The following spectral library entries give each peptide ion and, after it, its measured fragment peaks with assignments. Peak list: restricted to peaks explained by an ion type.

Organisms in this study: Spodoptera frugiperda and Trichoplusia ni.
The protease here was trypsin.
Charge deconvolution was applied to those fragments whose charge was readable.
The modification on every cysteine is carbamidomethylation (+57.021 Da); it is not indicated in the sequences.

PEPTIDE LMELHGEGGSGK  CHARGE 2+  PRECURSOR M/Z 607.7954
- 129.103:74 [y(1)-18]
- 130.086:38 [y(1)-17]
- 147.112:50 [y(1)]
- 186.123:25 [y(2)-18]
- 204.135:96 [y(2)]
- 215.138:22 [EL-28 internal]
- 217.137:402 [a(2)]
- 223.154:11 [LH-28 internal]
- 243.134:12 [EL internal]
- 245.132:269 [b(2)]
- 251.151:21 [LH internal]
- 261.091:81 [ME internal]
- 291.166:59 [y(3)]
- 346.181:17 [a(3)]
- 348.189:18 [y(4)]
- 362.183:13 [ELH-18 internal]
- 374.174:398 [b(3)]
- 380.194:18 [ELH internal]
- 405.209:135 [y(5)]
- 459.264:17 [a(4)]
- 487.258:17 [b(4)]
- 511.233:14 [MELH internal]
- 534.252:55 [y(6)]
- 542.247:17 [y(11)-18^2]
- 573.264:18 [y(7)-18]
- 591.273:680 [y(7)]
- 596.321:96 [a(5)]
- 624.316:83 [b(5)]
- 710.328:73 [y(8)-18]
- 728.333:999 [y(8)]
- 810.381:48 [b(7)]
- 823.404:18 [y(9)-18]
- 841.419:446 [y(9)]
- 924.429:14 [b(9)]
- 952.449:270 [y(10)-18]
- 970.461:624 [y(10)]
- 1068.484:25 [b(11)]
- 1101.502:586 [y(11)]
- 1214.583:854 [precursor]
Est. probability: 0.99

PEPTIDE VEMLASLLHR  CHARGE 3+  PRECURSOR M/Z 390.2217
- 157.133:45 [LA-28 internal]
- 158.093:27 [y(1)-17]
- 175.119:373 [y(1)]
- 185.128:22 [LA internal]
- 201.123:311 [a(2)]
- 217.136:345 [ML-28 internal]
- 229.118:207 [b(2)]
- 233.095:195 [EM-28 internal]
- 243.082:27 [EM-18 internal]
- 245.132:105 [ML internal]
- 254.151:31 [LAS-18 internal]
- 261.091:114 [EM internal]
- 272.160:24 [LAS internal]
- 295.152:43 [y(2)-17]
- 312.179:184 [y(2)]
- 360.161:26 [b(3)]
- 408.237:28 [y(3)-17]
- 425.261:261 [y(3)]
- 538.348:156 [y(4)]
- 625.379:614 [y(5)]
- 679.395:39 [y(6)-17]
- 696.416:999 [y(6)]
- 791.501:25 [y(7)-18]
- 809.498:449 [y(7)]
Est. probability: 0.99

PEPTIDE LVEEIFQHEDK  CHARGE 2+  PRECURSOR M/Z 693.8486
- 120.081:25 [imm. F]
- 129.102:37 [y(1)-18]
- 130.087:23 [y(1)-17]
- 147.113:42 [y(1)]
- 185.165:717 [a(2)]
- 213.160:329 [b(2)]
- 229.119:33 [VE internal]
- 231.097:22 [EE-28 internal]
- 259.094:122 [EE internal]
- 262.141:85 [y(2)]
- 267.110:77 [HE internal]
- 342.203:99 [b(3)]
- 358.164:30 [VEE internal]
- 372.178:37 [EEI internal]
- 373.172:75 [y(3)-18]
- 382.133:21 [HED internal]
- 391.185:24 [y(3)]
- 471.243:111 [b(4)]
- 510.235:24 [y(4)-18]
- 528.241:362 [y(4)]
- 587.772:108 [y(9)^2]
- 638.293:29 [y(5)-18]
- 639.274:77 [y(5)-17]
- 656.303:105 [y(5)]
- 785.361:25 [y(6)-18]
- 803.368:573 [y(6)]
- 916.452:364 [y(7)]
- 1027.484:36 [y(8)-18]
- 1045.497:431 [y(8)]
- 1156.524:203 [y(9)-18]
- 1174.540:999 [y(9)]
- 1273.612:152 [y(10)]
Est. probability: 0.99